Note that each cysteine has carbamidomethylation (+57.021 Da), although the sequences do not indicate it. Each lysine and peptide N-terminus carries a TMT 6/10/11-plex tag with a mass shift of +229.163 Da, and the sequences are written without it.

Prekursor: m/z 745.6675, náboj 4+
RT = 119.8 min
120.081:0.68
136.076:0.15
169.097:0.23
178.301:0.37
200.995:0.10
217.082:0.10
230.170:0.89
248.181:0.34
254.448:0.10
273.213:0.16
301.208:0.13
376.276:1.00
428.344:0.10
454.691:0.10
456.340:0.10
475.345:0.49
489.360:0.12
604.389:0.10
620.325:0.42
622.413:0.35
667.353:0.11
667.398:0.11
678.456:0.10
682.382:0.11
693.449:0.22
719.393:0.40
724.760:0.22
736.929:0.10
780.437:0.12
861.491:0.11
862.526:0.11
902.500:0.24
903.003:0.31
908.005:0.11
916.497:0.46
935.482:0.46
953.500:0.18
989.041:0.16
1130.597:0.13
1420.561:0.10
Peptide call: AFGDVFSVIGVREPQPAASEAFVK
Confidence in the match: probable, 90%
Mods: only the fixed ones; Calculated monoisotopic mass: 2978.6271 Da; Mass error: +4.6 ppm; Bond coverage: 10 of 23; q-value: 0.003; Neutral mass: 2978.641 Da
Fragment ions: 120.081 is F immonium | 169.097 is internal PA | 217.082 is internal SE | 230.170 is intact tag | 273.213 is a1 | 301.208 is b1 | 376.276 is y1 | 475.345 is y2 | 620.325 is b4 | 622.413 is y3 | 693.449 is y4 | 719.393 is b5 | 908.005 is y15++ | 916.497 is b15++ | 935.482 is b7-H2O | 953.500 is b7

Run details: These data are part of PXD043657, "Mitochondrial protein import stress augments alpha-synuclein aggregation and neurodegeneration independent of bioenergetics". The sample was prepared from Mus musculus. Sample details: material: spinal cord, Triton X-100 insoluble fraction; extract: 0.5% Triton X-100 insoluble fraction. The digesting enzyme was trypsin. Which instrument? Orbitrap Fusion Lumos.